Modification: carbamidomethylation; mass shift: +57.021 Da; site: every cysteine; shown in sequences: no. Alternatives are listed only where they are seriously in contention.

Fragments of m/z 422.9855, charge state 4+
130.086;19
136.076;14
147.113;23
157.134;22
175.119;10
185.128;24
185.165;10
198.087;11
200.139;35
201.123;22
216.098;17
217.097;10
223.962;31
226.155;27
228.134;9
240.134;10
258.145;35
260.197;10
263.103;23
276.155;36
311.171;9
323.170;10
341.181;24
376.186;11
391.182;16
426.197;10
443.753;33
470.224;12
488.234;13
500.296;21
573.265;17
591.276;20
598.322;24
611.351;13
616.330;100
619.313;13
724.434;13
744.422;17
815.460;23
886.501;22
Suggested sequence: FDLNTVIAAKPKDEK
Probability: 0.99
Modified residues: none
Elemental formula: C76H125N19O24
Calculated mass: 1687.9145 Da
Mass error: -0.9 ppm
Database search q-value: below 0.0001
Order not shown by the fragments: F1-D2, N4-T5, P11-K12
Annotation:
130.086;19 = y1-17
136.076;14 = ?
147.113;23 = y1
157.134;22 = int. IA-28
175.119;10 = ?
185.128;24 = int. IA
185.165;10 = ?
198.087;11 = int. NT-18
200.139;35 = int. AK
201.123;22 = int. TV
216.098;17 = int. NT
217.097;10 = ?
223.962;31 = ?
226.155;27 = int. KP
228.134;9 = int. LN
240.134;10 = ?
258.145;35 = y2-18
260.197;10 = ?
263.103;23 = b2
276.155;36 = y2
311.171;9 = ?
323.170;10 = ?
341.181;24 = int. PKD
376.186;11 = b3
391.182;16 = y3
426.197;10 = ?
443.753;33 = y8^2+
470.224;12 = int. PKDE
488.234;13 = ?
500.296;21 = y9^2+
573.265;17 = b5-18
591.276;20 = b5
598.322;24 = y5-18
611.351;13 = ?
616.330;100 = y5
619.313;13 = ?
724.434;13 = ?
744.422;17 = y6
815.460;23 = y7
886.501;22 = y8

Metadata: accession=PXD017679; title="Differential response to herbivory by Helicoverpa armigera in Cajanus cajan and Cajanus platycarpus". Sample origin: Cajanus cajan. The digestion used trypsin. Instrument of acquisition: Q Exactive HF.